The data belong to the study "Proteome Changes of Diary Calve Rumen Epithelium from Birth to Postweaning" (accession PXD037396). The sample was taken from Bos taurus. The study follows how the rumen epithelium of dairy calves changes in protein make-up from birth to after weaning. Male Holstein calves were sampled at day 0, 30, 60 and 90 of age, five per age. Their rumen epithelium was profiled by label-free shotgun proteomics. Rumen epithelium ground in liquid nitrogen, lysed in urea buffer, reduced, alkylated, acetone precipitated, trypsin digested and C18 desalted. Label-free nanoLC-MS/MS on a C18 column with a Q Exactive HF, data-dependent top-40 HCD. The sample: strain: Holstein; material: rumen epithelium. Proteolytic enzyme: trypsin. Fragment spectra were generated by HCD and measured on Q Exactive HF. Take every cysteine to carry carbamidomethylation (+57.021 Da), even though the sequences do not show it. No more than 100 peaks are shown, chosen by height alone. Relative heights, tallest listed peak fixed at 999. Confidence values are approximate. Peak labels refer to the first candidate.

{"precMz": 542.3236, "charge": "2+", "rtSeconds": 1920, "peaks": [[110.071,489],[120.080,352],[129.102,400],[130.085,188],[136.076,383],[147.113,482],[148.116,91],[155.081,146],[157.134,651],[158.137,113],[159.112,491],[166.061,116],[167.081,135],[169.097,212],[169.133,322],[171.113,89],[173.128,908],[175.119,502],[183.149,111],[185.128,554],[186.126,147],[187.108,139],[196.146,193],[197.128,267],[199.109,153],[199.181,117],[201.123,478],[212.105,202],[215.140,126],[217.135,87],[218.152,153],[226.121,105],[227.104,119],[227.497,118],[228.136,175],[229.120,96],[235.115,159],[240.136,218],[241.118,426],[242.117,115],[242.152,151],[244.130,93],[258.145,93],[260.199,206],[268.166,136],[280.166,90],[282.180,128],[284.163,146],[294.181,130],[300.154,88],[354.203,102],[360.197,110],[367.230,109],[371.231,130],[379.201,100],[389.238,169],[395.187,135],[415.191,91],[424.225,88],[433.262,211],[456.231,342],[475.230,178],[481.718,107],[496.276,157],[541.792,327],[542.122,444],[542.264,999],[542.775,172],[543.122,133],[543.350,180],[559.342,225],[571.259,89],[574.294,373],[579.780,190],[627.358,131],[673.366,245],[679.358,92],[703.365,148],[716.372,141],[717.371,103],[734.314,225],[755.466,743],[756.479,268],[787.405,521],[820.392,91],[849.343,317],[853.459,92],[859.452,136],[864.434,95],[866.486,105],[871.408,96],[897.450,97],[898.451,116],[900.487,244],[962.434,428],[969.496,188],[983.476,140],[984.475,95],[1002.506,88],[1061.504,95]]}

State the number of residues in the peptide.
10 residues in total.

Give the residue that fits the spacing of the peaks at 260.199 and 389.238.
gap=129.039; residue=glutamate (E); residue mass=129.043

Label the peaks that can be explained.
129.102 → y1-18
130.085 → y1-17
147.113 → y1
148.116 → y1 13C
173.128 → a2
201.123 → b2
260.199 → y2
268.166 → internal-PVA
300.154 → internal-AVE
371.231 → y3-18
389.238 → y3
433.262 → y8-18^2
496.276 → internal-PVAVE
559.342 → y5
755.466 → y7
866.486 → y8-17

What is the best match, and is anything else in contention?
SLQPVAVELK (firm, 99%)

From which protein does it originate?
Phosphoglycerate kinase 1 (PGK1, Q3T0P6), residues 77 to 86; number of other genes with the same peptide: 1.